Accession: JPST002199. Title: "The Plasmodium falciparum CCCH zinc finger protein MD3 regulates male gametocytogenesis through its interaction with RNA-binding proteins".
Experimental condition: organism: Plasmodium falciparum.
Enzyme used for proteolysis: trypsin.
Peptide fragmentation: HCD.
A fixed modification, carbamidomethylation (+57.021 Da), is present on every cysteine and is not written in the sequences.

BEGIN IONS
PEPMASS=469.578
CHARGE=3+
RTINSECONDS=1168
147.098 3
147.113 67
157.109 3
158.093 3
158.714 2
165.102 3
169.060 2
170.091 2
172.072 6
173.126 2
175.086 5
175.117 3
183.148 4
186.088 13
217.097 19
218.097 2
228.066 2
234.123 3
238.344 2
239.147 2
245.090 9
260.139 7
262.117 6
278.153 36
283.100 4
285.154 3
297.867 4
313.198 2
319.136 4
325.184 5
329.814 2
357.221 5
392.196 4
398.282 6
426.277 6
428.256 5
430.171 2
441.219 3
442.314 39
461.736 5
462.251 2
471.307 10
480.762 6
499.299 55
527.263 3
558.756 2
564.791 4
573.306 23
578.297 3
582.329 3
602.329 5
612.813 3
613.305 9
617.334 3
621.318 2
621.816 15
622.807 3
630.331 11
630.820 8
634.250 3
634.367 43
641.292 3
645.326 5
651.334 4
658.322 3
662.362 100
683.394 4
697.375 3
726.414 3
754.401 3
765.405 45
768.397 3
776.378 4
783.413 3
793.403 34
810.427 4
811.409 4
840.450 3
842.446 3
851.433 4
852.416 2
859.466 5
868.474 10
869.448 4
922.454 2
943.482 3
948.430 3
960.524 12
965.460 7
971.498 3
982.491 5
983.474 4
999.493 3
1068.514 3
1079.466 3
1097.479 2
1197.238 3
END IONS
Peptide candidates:
1) FNGQTTRPINMK | confident, 99%
Mods: none
Chemical formula: C60H99N19O18S
Theoretical neutral mass: 1405.7136 Da
Bond coverage: 9 of 11
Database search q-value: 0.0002
Neutral mass: 1405.712 Da
Order taken from the database: T6-R7, P8-I9
Fragment ions:
147.113 → y1
234.123 → a2
245.090 → b2-NH3
260.139 → y2-H2O
262.117 → b2
278.153 → y2
319.136 → b3
325.184 → int(PIN)
392.196 → y3
430.171 → b4-NH3
480.762 → y8^2+
564.791 → y10-NH3^2+
573.306 → y10^2+
602.329 → y5
621.318 → y11-H2O^2+
621.816 → b11-H2O^2+
630.331 → y11^2+
630.820 → b11^2+
842.446 → y7-NH3
859.466 → y7
943.482 → y8-NH3
960.524 → y8